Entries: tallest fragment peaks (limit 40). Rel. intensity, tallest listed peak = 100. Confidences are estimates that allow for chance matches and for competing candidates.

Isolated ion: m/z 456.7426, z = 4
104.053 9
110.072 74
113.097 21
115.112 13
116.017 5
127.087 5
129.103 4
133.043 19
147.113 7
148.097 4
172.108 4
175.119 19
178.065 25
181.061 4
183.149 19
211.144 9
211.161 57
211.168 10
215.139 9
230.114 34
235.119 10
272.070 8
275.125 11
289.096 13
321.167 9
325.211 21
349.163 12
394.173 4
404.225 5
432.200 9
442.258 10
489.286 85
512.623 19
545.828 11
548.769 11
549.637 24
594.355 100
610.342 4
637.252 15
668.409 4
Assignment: C(+57.02)QGPGHPLPGQRPAPVR
Chance of being right: 90%
Modifications: carbamidomethylation on C1; Precursor error: +2.2 ppm; Intensity explained: 58%; From protein: Zinc finger protein 500 (ZNF500, O60304); Position in protein: 283-299; Order not shown by the fragments: C1-Q2, G3-G5, P9-V16
Fragment annotation:
104.053 9 n/a
110.072 74 Imm-H
113.097 21 n/a
115.112 13 n/a
116.017 5 n/a
127.087 5 n/a
129.103 4 n/a
133.043 19 a1+
147.113 7 n/a
148.097 4 n/a
172.108 4 n/a
175.119 19 y1+
178.065 25 n/a
181.061 4 n/a
183.149 19 PL-CO internal
211.144 9 PL internal
211.161 57 n/a
211.168 10 n/a
215.139 9 n/a
230.114 34 n/a
235.119 10 HP internal
272.070 8 b2-NH3+
275.125 11 n/a
289.096 13 b2+
321.167 9 n/a
325.211 21 n/a
349.163 12 GPGH internal
394.173 4 n/a
404.225 5 n/a
432.200 9 n/a
442.258 10 y12+++
489.286 85 y9++
512.623 19 y15+++
545.828 11 y10++
548.769 11 n/a
549.637 24 n/a
594.355 100 y11++
610.342 4 n/a
637.252 15 b6+
668.409 4 n/a

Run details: The sample analysed here came from Homo sapiens. Sample details: strain: U2OS; material: cells; extract: SUMO-modified peptides enriched; method: Q Exactive HF, fractionated; fraction: fraction 6. For digestion, trypsin was used. Fragmentation was carried out by HCD.